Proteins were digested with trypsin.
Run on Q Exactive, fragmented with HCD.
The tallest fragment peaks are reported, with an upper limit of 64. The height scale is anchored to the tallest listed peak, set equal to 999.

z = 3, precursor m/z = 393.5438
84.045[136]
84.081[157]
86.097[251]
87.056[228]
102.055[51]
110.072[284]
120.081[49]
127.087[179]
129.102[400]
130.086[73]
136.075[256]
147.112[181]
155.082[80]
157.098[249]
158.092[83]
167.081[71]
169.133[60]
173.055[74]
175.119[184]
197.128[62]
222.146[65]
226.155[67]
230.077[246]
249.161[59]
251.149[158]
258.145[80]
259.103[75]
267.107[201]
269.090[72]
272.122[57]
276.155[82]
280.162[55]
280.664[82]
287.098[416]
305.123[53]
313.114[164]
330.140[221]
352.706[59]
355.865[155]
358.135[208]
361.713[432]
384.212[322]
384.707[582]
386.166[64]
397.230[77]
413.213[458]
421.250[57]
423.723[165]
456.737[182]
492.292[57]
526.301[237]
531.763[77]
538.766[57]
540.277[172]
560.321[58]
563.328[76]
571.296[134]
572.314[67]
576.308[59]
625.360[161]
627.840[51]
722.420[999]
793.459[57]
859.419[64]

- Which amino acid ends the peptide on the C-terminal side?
  It is lysine (K).

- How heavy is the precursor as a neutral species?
  Applying (m/z − 1.00728) × 3 yields 1177.610 Da.

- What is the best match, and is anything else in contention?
  VGDNAPVIHEK (confidence 0.99)

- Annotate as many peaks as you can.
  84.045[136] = imm. E-H2O
84.081[157] = imm. K-NH3
86.097[251] = imm. L/I
87.056[228] = imm. N
102.055[51] = imm. E
110.072[284] = imm. H
120.081[49] = unknown
127.087[179] = unknown
129.102[400] = a2
130.086[73] = y1-NH3
136.075[256] = unknown
147.112[181] = y1
155.082[80] = unknown
157.098[249] = b2
158.092[83] = unknown
167.081[71] = unknown
169.133[60] = PV-CO internal
173.055[74] = GD internal
175.119[184] = unknown
197.128[62] = PV internal
222.146[65] = unknown
226.155[67] = unknown
230.077[246] = DN internal
249.161[59] = unknown
251.149[158] = IH internal
258.145[80] = y2-H2O
259.103[75] = unknown
267.107[201] = HE internal
269.090[72] = unknown
272.122[57] = b3
276.155[82] = y2
280.162[55] = unknown
280.664[82] = unknown
287.098[416] = GDN internal
305.123[53] = unknown
313.114[164] = unknown
330.140[221] = unknown
352.706[59] = y6-H2O++
355.865[155] = unknown
358.135[208] = GDNA internal
361.713[432] = y6++
384.212[322] = unknown
384.707[582] = unknown
386.166[64] = b4
397.230[77] = y7++
413.213[458] = y3
421.250[57] = unknown
423.723[165] = unknown
456.737[182] = unknown
492.292[57] = unknown
526.301[237] = y4
531.763[77] = y10-NH3++
538.766[57] = unknown
540.277[172] = y10++
560.321[58] = unknown
563.328[76] = unknown
571.296[134] = unknown
572.314[67] = unknown
576.308[59] = unknown
625.360[161] = y5
627.840[51] = unknown
722.420[999] = y6
793.459[57] = y7
859.419[64] = unknown

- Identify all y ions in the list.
  y1, y2, y3, y4, y5, y6, y7 and y10.

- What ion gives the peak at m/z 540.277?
  mz=540.277; ion=y10++; description=the last 10 residues (GDNAPVIHEK), charge 2+

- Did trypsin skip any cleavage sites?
  No site was missed.